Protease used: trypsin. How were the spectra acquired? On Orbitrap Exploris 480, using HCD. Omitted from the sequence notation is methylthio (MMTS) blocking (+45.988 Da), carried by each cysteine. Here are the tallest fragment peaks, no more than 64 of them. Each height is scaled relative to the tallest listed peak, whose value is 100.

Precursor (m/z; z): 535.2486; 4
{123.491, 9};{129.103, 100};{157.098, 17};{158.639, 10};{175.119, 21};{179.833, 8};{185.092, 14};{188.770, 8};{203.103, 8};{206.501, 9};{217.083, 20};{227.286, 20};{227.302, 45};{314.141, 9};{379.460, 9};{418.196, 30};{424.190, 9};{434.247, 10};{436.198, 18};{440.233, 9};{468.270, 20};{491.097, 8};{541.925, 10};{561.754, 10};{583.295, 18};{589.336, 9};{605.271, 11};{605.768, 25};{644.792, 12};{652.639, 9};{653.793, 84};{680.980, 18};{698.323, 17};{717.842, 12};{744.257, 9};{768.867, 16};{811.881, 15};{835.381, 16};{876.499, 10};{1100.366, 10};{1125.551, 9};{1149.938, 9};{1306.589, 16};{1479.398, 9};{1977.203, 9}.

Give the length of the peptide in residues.
Number of residues: 20.

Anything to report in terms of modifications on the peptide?
No, there is none to report.

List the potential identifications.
{"PSETTSTKPSTGEHDDGHVR": 0.99}

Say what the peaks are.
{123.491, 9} [unknown];{129.103, 100} [unknown];{157.098, 17} [a2];{158.639, 10} [unknown];{175.119, 21} [y1];{179.833, 8} [unknown];{185.092, 14} [b2];{188.770, 8} [unknown];{203.103, 8} [int(TT)];{206.501, 9} [unknown];{217.083, 20} [int(SE)];{227.286, 20} [unknown];{227.302, 45} [unknown];{314.141, 9} [unknown];{379.460, 9} [unknown];{418.196, 30} [y7^2+];{424.190, 9} [unknown];{434.247, 10} [unknown];{436.198, 18} [y12^3+];{440.233, 9} [unknown];{468.270, 20} [y4];{491.097, 8} [unknown];{541.925, 10} [unknown];{561.754, 10} [y10^2+];{583.295, 18} [y5];{589.336, 9} [unknown];{605.271, 11} [y11^2+];{605.768, 25} [unknown];{644.792, 12} [y12-18^2+];{652.639, 9} [unknown];{653.793, 84} [y12^2+];{680.980, 18} [y19^3+];{698.323, 17} [y6];{717.842, 12} [y13^2+];{744.257, 9} [unknown];{768.867, 16} [unknown];{811.881, 15} [y15^2+];{835.381, 16} [y7];{876.499, 10} [unknown];{1100.366, 10} [unknown];{1125.551, 9} [unknown];{1149.938, 9} [unknown];{1306.589, 16} [y12];{1479.398, 9} [unknown];{1977.203, 9} [unknown].

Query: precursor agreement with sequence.
m/z (calc) = 535.2491; error = -0.9 ppm.